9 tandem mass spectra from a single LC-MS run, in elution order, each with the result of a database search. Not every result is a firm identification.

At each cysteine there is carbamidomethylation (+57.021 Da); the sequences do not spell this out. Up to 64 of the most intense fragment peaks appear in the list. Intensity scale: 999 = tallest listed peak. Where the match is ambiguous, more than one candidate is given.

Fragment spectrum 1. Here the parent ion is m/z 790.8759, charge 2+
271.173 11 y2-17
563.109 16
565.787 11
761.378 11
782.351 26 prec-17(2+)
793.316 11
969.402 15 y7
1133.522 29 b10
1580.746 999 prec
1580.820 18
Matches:
* RDLGVAYQDDCIR (confidence 60%)

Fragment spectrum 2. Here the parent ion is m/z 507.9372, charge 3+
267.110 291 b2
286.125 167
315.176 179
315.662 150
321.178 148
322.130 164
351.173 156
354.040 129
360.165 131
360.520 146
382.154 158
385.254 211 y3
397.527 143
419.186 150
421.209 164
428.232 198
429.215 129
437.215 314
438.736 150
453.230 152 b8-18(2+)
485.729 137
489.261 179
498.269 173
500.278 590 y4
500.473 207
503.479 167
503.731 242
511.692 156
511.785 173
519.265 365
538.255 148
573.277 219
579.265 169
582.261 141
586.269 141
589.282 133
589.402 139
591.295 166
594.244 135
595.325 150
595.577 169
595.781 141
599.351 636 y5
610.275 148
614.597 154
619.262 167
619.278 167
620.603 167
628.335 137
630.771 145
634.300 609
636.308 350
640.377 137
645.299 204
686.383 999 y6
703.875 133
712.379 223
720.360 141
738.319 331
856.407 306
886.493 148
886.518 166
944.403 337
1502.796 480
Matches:
* EHNLKDVSVDIPR (confidence 90%)
Modifications: none
Molecular formula: C65H108N20O22
Mass error: -3.2 ppm
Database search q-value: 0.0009
Order not fixed by the main ion series: E1-H2, N3-V7, I11-R13

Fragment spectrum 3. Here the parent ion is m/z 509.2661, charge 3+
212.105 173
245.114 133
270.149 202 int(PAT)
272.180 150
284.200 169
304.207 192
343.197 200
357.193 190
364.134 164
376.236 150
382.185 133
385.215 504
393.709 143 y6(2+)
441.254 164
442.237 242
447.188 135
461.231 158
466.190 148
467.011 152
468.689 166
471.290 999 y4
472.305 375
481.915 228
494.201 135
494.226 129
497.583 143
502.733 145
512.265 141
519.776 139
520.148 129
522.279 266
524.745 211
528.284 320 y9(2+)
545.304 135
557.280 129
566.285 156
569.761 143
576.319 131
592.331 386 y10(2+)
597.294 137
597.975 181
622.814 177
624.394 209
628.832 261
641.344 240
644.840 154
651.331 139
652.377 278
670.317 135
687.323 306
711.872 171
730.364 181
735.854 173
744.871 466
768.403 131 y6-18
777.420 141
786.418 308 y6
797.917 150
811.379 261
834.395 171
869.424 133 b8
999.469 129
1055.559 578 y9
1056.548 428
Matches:
* NMPKPATEWPNLK (confidence 90%)
Modifications: none
Molecular formula: C69H108N18O19S
Mass error: +0.4 ppm
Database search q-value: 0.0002
Order not fixed by the main ion series: N1-P3, P5-T7, P10-K13

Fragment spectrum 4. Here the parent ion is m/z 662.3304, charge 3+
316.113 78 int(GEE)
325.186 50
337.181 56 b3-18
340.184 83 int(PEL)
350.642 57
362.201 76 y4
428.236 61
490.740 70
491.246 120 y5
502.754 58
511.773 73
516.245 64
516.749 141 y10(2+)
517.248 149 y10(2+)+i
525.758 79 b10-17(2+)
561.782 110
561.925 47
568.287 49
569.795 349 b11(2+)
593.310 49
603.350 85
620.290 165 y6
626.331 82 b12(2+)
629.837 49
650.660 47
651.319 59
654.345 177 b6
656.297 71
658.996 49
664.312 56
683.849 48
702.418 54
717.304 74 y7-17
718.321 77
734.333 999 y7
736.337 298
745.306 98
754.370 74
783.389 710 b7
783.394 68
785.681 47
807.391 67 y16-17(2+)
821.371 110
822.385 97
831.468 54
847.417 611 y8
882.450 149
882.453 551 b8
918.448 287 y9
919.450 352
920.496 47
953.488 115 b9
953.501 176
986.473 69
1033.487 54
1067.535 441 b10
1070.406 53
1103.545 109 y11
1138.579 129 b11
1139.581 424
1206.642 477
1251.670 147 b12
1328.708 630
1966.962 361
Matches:
* KPELGEEVANAINEEAGSK (confidence 99%)
Modifications: none
Molecular formula: C83H137N23O33
Mass error: -2.8 ppm
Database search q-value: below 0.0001
Order not fixed by the main ion series: K1-E6, A16-K19

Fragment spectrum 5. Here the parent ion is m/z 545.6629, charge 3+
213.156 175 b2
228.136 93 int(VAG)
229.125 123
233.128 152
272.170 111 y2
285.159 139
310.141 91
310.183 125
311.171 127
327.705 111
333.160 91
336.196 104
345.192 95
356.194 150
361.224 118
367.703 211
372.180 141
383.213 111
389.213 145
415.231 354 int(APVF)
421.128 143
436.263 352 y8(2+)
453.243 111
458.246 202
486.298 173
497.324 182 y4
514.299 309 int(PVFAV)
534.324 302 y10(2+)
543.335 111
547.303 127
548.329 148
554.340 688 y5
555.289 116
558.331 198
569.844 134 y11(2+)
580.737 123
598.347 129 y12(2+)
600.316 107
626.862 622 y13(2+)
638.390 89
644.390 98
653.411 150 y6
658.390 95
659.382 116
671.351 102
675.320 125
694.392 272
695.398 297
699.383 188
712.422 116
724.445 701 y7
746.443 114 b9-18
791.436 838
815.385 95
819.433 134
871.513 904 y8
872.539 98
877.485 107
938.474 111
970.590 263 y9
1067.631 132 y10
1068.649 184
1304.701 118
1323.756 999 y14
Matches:
* VLVAGGAPVFAVGPKPR (confidence 99%)
Modifications: none
Molecular formula: C77H127N21O18
Mass error: +0.0 ppm
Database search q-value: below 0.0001
Order not fixed by the main ion series: V1-L2, P14-K15, P16-R17

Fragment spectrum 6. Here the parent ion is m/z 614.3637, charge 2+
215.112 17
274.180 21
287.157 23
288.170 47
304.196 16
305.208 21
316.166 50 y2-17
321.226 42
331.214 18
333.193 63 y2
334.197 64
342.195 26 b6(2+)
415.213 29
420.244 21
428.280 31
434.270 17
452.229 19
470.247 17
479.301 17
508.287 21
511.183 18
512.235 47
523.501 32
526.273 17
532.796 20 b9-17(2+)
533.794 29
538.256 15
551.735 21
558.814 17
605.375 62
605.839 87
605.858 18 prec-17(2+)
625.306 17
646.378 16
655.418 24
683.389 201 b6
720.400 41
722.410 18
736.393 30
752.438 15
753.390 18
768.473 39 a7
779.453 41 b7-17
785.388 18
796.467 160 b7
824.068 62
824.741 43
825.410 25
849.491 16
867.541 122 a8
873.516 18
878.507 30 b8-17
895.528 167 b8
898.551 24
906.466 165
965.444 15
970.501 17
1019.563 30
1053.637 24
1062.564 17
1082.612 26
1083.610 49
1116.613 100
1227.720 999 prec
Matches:
* RQEVLGLVWK (confidence 90%)
Modifications: none
Molecular formula: C57H94N16O14
Mass error: -0.6 ppm
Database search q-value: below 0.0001
Order not fixed by the main ion series: R1-G6, W9-K10

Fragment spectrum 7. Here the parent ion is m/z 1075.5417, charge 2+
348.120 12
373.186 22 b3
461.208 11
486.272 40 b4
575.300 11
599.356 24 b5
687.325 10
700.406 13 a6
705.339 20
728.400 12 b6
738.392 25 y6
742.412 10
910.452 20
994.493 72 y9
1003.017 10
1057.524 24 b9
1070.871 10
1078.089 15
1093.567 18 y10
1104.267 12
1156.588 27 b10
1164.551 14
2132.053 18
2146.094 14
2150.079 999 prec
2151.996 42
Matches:
* FPQILEDDVVGQAATDLYR (confidence 90%)
Modifications: none
Molecular formula: C96H148N24O32
Mass error: -0.1 ppm
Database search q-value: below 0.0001
Order not fixed by the main ion series: F1-Q3, D7-V9, G11-A13, A14-R19

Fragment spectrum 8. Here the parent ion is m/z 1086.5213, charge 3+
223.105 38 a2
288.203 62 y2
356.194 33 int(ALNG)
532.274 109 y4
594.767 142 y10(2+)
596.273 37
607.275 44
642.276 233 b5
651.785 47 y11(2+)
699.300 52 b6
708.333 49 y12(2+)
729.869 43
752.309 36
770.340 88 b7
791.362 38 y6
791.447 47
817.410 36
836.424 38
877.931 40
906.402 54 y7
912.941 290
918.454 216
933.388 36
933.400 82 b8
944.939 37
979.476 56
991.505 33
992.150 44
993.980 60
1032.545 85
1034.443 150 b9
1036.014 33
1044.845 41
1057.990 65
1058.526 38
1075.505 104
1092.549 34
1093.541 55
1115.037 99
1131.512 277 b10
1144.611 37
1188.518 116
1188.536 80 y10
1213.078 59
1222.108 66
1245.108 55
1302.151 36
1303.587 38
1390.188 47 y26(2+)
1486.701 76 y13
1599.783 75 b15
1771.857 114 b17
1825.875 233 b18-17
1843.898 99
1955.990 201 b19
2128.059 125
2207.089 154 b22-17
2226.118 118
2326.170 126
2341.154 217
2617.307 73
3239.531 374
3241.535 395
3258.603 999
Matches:
* SYLDYGAYTPVQVAAATALNGPQDCVDEIR (confidence 99%)
Modifications: only the fixed ones
Molecular formula: C142H217N37O49S
Mass error: +2.3 ppm
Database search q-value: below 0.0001
Order not fixed by the main ion series: S1-D4, V11-A15, A16-T17, G21-Q23, C25-V26, D27-E28, I29-R30

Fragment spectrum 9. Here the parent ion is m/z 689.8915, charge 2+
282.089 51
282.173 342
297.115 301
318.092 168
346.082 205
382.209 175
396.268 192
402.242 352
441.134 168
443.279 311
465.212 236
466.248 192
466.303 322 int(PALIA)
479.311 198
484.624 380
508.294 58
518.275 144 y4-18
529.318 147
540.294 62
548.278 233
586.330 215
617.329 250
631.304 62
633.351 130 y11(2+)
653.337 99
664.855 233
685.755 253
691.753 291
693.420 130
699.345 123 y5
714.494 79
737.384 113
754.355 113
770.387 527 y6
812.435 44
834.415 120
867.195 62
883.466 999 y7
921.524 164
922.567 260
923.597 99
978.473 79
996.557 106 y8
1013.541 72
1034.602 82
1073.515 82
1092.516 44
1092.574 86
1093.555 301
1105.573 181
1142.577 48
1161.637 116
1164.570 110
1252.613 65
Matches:
* LTPALIAYVFDR (confidence 90%)
Modifications: none
Molecular formula: C66H103N15O17
Mass error: +2.0 ppm
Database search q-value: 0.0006
Order not fixed by the main ion series: T2-A4, Y8-R12

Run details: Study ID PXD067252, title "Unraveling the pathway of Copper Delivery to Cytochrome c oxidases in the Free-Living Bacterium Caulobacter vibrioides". The sample analysed here came from Caulobacter vibrioides NA1000. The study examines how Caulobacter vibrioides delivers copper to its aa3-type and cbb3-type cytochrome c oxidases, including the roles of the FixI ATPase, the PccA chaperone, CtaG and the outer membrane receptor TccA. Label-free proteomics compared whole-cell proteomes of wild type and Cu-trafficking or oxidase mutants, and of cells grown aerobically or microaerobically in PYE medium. Conditions of this sample: strain: NA1000; material: whole cells. Proteins were cut into peptides with trypsin. The instrument in this experiment was timsTOF Pro.